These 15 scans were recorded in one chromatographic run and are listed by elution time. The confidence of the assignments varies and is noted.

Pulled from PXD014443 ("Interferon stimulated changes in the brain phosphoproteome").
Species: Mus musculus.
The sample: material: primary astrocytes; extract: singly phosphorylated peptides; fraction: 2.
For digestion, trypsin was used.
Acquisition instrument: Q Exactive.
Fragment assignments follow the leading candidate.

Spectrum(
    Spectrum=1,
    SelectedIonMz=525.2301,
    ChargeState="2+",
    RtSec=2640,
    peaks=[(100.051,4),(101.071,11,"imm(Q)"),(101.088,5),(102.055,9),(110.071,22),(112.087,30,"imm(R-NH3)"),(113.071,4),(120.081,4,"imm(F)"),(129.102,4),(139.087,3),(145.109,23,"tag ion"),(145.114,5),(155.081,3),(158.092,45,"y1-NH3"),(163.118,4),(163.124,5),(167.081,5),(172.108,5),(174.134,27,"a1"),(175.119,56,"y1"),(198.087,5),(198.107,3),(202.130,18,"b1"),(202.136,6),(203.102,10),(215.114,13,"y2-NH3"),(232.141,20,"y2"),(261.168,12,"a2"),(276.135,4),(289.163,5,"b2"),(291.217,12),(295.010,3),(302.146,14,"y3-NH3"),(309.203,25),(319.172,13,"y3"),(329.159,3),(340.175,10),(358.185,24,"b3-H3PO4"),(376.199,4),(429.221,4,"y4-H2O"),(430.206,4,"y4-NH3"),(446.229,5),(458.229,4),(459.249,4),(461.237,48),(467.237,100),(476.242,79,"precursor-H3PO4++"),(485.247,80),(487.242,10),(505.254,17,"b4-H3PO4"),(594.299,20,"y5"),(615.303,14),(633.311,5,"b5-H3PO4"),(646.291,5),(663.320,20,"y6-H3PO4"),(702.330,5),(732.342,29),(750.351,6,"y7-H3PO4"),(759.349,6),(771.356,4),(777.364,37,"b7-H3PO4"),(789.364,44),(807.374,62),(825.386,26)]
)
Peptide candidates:
1) [+144.1021]-GSS[+79.9663]FQSGR | 0.99
Formula: C37[13C]3H65N13[15N]O17P; Explained intensity: 45%; Protein: Exocyst complex component 2 (Exoc2, Q9D4H1)

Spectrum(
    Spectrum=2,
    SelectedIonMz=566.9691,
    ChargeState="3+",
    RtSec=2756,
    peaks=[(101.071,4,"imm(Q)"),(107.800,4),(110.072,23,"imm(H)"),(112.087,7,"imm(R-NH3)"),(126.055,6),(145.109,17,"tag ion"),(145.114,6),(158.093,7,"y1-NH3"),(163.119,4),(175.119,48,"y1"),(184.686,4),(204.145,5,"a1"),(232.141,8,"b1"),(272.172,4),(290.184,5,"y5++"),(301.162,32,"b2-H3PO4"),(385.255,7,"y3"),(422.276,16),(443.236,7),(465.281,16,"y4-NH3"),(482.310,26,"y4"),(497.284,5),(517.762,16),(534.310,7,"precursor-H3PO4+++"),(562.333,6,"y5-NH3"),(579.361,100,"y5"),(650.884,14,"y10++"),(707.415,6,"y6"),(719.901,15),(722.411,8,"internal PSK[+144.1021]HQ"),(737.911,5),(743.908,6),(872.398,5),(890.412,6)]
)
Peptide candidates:
1) [+144.1021]-SS[+79.9663]PSK[+144.1021]HQPPPIR | 0.98
Formula: C66[13C]6H120N21[15N]2O22P; Explained intensity: 76%; Protein: Dihydropyrimidinase-related protein 1 (Crmp1, P97427)

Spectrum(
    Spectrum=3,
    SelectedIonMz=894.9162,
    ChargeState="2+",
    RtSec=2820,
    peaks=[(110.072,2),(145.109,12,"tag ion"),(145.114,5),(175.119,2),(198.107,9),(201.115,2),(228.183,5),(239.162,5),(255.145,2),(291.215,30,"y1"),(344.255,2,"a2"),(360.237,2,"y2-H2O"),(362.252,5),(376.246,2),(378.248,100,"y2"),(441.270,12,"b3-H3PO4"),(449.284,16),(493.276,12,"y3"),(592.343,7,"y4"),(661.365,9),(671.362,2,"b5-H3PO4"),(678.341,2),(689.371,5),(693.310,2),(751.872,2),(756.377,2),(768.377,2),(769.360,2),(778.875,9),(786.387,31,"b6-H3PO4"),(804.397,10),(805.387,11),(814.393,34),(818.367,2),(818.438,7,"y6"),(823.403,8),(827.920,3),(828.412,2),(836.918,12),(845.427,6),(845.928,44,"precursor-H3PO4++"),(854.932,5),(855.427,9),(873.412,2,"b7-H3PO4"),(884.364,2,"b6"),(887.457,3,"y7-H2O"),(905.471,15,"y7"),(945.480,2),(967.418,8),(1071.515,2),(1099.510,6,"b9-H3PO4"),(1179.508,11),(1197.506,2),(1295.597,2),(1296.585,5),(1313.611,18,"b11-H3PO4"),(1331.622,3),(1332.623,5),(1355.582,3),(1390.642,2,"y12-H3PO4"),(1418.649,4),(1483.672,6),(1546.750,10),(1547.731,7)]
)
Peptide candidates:
1) [+144.1021]-RAS[+79.9663]TEDSPEVDSK[+144.1021] | 0.45
2) [+144.1021]-RASTEDS[+79.9663]PEVDSK[+144.1021] | 0.35
3) [+144.1021]-RAST[+79.9663]EDSPEVDSK[+144.1021] | 0.15
Localization is not certain.
Protein: Transient receptor potential cation channel subfamily M member 7 (Trpm7, Q923J1)

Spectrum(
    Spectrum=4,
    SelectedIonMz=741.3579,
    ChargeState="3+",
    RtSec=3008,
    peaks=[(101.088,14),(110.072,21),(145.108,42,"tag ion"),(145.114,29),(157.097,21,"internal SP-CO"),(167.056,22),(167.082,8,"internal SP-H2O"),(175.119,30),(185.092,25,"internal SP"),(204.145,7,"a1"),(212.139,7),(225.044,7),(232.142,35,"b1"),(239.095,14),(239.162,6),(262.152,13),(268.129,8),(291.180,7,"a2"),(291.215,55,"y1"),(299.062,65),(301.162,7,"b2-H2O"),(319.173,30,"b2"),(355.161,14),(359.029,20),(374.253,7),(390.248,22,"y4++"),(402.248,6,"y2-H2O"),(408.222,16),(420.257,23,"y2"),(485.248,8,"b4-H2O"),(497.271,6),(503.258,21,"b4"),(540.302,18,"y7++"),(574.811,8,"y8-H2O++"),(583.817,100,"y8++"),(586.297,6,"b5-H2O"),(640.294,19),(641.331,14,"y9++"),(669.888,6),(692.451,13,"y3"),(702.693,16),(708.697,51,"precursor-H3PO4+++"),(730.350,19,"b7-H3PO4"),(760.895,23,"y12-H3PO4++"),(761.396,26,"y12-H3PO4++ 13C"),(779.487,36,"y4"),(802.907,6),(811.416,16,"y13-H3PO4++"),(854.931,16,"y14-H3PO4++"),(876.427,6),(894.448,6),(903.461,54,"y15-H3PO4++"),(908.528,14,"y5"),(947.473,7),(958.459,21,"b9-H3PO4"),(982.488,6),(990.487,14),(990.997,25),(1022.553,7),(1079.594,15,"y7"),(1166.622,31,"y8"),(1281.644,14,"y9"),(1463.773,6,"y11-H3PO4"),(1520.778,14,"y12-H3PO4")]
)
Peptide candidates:
1) [+144.1021]-SSPSTGS[+79.9663]LDSGNESK[+144.1021]EK[+144.1021] | 0.95
Formula: C79[13C]9H149N23[15N]3O38P; Explained intensity: 67%; Protein: Arf-GAP with coiled-coil, ANK repeat and PH domain-containing protein 2 (Acap2, Q6ZQK5)

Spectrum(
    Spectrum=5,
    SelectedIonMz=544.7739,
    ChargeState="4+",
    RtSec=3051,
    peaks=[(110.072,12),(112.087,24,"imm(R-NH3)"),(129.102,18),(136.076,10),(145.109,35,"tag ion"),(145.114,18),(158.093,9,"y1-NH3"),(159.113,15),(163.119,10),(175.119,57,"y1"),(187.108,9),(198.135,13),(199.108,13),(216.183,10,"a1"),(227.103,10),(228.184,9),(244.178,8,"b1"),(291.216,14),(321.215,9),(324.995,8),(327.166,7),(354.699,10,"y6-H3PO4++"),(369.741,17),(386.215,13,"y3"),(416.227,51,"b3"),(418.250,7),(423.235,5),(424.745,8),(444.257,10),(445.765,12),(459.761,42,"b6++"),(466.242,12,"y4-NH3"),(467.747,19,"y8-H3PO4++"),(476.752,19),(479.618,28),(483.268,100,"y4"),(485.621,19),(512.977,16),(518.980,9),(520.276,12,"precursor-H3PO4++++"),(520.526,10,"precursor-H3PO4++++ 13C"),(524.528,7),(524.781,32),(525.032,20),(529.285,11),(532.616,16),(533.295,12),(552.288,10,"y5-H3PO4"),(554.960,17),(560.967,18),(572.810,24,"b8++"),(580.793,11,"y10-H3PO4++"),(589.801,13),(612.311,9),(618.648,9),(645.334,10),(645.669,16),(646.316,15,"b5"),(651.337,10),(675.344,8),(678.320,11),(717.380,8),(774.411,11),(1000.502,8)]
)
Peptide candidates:
1) [+144.1021]-VGDTEK[+144.1021]PEPERS[+79.9663]PPNR | 0.99
Formula: C83[13C]6H147N26[15N]2O33P; Explained intensity: 45%; Protein: Splicing factor C9orf78 homolog (Q3TQI7)

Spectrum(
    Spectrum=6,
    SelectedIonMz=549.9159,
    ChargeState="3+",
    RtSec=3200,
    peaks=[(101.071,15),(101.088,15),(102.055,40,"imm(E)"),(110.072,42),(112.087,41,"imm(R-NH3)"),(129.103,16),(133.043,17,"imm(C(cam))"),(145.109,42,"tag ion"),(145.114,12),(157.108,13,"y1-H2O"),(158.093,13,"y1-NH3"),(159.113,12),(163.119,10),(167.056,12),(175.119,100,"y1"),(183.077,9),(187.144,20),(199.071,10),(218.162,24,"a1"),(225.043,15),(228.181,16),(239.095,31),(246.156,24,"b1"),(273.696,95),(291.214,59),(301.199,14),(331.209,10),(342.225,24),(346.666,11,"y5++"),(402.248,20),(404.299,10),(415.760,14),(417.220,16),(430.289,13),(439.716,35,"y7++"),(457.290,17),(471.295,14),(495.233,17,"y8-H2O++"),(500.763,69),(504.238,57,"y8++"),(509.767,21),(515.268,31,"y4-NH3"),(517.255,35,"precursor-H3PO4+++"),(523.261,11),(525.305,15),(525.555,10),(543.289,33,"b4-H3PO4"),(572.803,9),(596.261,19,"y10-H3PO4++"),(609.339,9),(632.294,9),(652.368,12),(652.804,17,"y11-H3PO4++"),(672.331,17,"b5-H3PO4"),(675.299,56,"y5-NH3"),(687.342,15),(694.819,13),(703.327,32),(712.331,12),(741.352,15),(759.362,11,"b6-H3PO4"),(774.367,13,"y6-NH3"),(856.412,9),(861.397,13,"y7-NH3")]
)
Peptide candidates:
1) [+144.1021]-TLS[+79.9663]DESVC[+57.0215]SNRR | 0.99
Formula: C58[13C]3H107N21[15N]O27PS; Explained intensity: 46%; Protein: Signal-induced proliferation-associated 1-like protein 2 (Sipa1l2, Q80TE4)

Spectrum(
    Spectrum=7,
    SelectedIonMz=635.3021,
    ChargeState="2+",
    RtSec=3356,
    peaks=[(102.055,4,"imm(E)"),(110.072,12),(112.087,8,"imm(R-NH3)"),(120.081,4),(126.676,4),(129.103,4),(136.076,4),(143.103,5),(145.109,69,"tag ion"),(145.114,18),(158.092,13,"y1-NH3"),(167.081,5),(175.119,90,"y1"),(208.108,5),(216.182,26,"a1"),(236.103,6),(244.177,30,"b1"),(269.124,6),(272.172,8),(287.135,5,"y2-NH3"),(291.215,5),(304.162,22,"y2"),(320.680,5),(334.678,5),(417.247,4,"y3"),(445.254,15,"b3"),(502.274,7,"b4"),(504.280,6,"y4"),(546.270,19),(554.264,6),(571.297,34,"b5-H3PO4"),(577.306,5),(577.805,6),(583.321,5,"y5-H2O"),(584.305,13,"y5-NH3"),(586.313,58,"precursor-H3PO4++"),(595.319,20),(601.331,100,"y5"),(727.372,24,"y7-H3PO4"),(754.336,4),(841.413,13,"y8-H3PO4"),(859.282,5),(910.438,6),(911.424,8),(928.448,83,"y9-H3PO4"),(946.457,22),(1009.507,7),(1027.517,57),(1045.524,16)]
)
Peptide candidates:
1) [+144.1021]-VSNGS[+79.9663]PSLER | 0.99
Formula: C46[13C]3H85N15[15N]O21P; Explained intensity: 69%; Protein: Cyclin-dependent kinase inhibitor 1B (Cdkn1b, P46414)

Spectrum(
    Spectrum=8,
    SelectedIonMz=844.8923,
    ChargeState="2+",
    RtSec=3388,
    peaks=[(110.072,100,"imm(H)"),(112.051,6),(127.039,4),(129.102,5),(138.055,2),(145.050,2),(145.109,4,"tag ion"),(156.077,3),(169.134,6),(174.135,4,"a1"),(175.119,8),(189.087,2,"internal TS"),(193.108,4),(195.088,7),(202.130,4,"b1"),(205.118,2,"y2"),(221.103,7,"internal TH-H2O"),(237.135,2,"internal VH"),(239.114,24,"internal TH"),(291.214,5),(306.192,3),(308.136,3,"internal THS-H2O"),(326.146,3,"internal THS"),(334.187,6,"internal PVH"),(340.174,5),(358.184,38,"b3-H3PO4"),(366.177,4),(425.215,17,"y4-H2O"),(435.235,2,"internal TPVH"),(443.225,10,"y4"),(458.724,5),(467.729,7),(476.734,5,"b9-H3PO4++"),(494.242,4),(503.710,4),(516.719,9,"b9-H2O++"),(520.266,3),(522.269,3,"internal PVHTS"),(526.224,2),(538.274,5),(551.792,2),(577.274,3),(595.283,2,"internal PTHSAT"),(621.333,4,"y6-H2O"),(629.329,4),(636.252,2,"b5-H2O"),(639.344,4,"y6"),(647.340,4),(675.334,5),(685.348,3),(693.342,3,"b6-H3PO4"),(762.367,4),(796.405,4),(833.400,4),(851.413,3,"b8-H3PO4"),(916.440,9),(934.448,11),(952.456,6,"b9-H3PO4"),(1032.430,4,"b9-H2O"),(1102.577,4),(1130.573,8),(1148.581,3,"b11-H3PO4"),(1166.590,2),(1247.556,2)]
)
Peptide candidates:
1) [+144.1021]-GSS[+79.9663]PTHSATPVHTSV | 0.85
2) [+144.1021]-GS[+79.9663]SPTHSATPVHTSV | 0.05
Localization is not certain.
Formula: C65[13C]3H110N20[15N]O27P; Explained intensity: 63%; Protein: Phosphatidylinositol-3-phosphate phosphatase MTMR1 (Mtmr1, Q9Z2C4)

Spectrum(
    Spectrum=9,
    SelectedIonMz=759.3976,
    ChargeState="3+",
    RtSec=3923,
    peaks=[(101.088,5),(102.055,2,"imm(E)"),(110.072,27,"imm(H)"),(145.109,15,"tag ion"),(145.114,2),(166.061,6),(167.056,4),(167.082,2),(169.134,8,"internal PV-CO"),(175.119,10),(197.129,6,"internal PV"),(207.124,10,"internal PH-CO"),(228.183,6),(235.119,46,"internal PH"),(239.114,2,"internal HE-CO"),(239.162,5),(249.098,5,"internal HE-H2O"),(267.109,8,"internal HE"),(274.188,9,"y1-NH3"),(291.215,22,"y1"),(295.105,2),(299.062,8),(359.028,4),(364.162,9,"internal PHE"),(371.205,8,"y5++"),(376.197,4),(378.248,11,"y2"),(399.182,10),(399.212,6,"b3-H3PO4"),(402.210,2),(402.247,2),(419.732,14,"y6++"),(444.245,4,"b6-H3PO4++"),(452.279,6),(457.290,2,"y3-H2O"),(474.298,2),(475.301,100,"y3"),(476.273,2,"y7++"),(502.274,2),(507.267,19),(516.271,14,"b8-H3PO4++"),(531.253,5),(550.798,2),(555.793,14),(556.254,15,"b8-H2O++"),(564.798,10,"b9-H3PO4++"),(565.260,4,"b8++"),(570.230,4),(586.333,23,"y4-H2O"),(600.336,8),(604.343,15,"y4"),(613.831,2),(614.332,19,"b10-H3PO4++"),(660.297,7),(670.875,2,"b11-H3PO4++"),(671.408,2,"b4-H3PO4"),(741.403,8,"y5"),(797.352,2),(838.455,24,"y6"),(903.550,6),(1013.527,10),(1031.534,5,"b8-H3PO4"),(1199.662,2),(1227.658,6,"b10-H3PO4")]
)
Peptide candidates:
1) [+144.1021]-ANS[+79.9663]K[+144.1021]SEGSPVLPHEPSK[+144.1021] | 0.75
2) [+144.1021]-ANSK[+144.1021]S[+79.9663]EGSPVLPHEPSK[+144.1021] | 0.15
3) [+144.1021]-ANSK[+144.1021]SEGS[+79.9663]PVLPHEPSK[+144.1021] | 0.05
Localization is not certain.
Protein: Traf2 and NCK-interacting protein kinase (Tnik, P83510)

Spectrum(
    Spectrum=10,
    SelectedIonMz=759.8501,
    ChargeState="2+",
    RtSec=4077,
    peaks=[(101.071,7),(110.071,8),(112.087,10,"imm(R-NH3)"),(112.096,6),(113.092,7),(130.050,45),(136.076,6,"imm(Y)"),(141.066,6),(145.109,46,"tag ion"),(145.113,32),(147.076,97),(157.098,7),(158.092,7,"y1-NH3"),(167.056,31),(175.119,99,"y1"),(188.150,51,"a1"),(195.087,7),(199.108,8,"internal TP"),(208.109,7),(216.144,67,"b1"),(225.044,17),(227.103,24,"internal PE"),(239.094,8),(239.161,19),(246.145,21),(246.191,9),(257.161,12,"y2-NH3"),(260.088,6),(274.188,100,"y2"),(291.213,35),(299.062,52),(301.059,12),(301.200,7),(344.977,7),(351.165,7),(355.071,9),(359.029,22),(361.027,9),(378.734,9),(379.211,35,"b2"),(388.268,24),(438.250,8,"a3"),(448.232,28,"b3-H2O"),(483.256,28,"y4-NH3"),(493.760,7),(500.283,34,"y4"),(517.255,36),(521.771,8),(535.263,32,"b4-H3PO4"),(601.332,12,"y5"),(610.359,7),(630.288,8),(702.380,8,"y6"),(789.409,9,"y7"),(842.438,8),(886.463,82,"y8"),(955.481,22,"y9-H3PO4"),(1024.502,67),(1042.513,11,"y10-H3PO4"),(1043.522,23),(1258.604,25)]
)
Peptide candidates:
1) [+144.1021]-AYSS[+79.9663]PSTTPEVR | 0.75
2) [+144.1021]-AYS[+79.9663]SPSTTPEVR | 0.20
Localization is not certain.

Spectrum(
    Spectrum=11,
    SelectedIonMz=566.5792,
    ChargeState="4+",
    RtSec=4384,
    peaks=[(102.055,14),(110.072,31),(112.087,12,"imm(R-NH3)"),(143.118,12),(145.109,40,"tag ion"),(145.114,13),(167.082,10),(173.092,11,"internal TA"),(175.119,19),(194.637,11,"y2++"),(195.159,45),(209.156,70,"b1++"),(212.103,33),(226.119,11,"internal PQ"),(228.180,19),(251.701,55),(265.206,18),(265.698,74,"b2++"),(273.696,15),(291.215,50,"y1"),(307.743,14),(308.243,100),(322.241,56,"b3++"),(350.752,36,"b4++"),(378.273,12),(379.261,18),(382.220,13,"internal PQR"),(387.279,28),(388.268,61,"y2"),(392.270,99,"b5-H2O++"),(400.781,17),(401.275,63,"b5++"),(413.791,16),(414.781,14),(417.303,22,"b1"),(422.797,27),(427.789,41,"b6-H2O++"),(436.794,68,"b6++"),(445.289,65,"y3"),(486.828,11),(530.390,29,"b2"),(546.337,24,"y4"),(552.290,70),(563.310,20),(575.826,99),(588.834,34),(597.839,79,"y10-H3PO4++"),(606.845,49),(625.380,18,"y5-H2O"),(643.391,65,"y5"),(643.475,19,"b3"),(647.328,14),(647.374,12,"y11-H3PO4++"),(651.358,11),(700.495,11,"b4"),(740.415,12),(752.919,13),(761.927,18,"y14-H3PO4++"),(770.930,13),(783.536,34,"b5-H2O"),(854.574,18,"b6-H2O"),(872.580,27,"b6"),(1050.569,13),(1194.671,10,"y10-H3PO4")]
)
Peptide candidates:
1) [+144.1021]-K[+144.1021]LIGTAVPQRTS[+79.9663]PTGPK[+144.1021] | 0.85
2) [+144.1021]-K[+144.1021]LIGTAVPQRT[+79.9663]SPTGPK[+144.1021] | 0.10
Localization is not certain.
Formula: C89[13C]9H172N26[15N]3O29P; Explained intensity: 57%; Protein: Microtubule-associated protein RP/EB family member 3 (Mapre3, Q6PER3)

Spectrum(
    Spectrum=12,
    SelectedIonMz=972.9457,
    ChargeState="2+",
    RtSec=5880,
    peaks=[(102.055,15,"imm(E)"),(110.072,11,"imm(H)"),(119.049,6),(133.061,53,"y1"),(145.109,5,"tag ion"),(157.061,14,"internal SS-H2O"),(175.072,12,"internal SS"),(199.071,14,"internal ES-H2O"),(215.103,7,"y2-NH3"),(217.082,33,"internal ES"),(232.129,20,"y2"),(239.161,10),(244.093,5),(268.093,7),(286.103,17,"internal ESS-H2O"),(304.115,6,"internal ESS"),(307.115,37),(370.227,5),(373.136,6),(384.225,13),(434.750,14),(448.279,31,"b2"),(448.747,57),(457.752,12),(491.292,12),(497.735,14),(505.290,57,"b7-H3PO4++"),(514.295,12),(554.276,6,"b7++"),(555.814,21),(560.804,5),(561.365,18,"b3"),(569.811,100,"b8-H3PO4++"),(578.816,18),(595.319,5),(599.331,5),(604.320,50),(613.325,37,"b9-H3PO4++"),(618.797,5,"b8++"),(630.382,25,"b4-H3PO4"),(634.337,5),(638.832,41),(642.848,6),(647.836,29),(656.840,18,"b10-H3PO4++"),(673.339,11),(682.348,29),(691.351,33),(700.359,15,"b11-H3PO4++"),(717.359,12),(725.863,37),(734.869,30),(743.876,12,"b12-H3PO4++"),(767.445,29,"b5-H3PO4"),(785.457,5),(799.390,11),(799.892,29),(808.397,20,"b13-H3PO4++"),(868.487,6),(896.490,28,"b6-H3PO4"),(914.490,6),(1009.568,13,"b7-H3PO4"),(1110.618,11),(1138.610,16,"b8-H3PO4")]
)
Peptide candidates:
1) [+144.1021]-FRIS[+79.9663]HELESSSSEVN | 0.99
Formula: C76[13C]3H126N22[15N]O32P; Explained intensity: 51%; Protein: Osteopontin (Spp1, P10923)

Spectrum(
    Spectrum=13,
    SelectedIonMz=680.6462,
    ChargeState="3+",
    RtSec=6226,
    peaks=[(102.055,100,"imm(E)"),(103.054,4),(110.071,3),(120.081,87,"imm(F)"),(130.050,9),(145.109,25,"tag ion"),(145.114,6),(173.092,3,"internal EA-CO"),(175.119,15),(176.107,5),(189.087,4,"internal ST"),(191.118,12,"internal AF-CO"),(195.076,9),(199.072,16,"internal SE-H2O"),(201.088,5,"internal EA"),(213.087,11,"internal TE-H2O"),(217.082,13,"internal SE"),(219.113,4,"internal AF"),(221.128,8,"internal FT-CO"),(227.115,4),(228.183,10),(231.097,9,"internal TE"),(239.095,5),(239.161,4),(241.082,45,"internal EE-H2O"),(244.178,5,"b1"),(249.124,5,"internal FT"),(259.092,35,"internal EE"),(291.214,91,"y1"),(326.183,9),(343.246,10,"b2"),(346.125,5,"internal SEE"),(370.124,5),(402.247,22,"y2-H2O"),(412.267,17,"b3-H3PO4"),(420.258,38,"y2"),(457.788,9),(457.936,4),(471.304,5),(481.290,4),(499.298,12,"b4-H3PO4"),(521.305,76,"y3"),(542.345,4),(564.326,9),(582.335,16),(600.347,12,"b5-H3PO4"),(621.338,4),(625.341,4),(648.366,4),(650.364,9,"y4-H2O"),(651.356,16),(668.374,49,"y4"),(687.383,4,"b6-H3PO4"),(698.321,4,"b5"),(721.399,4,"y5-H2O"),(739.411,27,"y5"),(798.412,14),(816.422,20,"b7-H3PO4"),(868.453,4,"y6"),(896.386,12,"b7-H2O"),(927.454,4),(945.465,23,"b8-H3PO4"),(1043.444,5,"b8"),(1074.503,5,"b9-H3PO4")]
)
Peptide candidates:
1) [+144.1021]-VVS[+79.9663]STSEEEEAFTEK[+144.1021] | 0.90
2) [+144.1021]-VVSS[+79.9663]TSEEEEAFTEK[+144.1021] | 0.10
Localization is not certain.
Formula: C78[13C]6H135N18[15N]2O36P; Explained intensity: 82%; Protein: Oxidation resistance protein 1 (Oxr1, Q4KMM3)

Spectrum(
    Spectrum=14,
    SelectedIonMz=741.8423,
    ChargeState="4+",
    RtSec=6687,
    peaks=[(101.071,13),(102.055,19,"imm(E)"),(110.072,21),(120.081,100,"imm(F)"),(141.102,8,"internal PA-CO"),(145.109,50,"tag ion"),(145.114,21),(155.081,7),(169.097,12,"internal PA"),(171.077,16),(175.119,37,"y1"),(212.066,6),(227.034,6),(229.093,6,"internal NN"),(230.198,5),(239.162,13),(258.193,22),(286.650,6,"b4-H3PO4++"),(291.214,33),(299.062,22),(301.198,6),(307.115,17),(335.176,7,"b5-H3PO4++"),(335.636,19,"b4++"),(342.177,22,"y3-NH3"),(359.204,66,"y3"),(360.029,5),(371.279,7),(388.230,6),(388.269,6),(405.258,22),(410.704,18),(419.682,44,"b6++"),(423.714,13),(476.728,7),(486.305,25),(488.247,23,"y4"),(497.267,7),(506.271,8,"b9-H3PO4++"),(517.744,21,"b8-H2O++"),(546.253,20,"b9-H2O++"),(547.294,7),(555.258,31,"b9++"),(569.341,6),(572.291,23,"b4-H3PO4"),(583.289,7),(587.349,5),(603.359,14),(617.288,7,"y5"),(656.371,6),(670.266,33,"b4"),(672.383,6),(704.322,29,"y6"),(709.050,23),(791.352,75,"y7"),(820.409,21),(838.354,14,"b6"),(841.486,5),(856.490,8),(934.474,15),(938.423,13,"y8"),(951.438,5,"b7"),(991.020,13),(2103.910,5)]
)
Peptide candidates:
1) [+144.1021]-RS[+79.9663]SDPALTGLSTSVSDNNFSSEEPSR | 0.55
2) [+144.1021]-RSS[+79.9663]DPALTGLSTSVSDNNFSSEEPSR | 0.30
Localization is not certain.
Protein: Partitioning defective 3 homolog (Pard3, Q99NH2)

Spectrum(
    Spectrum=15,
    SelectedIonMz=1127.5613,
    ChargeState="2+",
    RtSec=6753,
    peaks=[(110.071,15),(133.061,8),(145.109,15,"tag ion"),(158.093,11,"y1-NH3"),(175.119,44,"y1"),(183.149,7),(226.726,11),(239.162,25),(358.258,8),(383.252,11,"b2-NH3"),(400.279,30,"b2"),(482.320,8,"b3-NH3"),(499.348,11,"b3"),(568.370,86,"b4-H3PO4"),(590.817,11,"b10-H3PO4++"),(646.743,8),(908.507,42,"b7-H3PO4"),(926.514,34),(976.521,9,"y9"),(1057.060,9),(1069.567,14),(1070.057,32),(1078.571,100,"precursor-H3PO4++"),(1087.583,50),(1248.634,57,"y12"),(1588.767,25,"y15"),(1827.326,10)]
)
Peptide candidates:
1) [+144.1021]-VRVS[+79.9663]PQDANSLMANGTLTR | 0.90
Formula: C87[13C]3H157N29[15N]O33PS; Explained intensity: 67%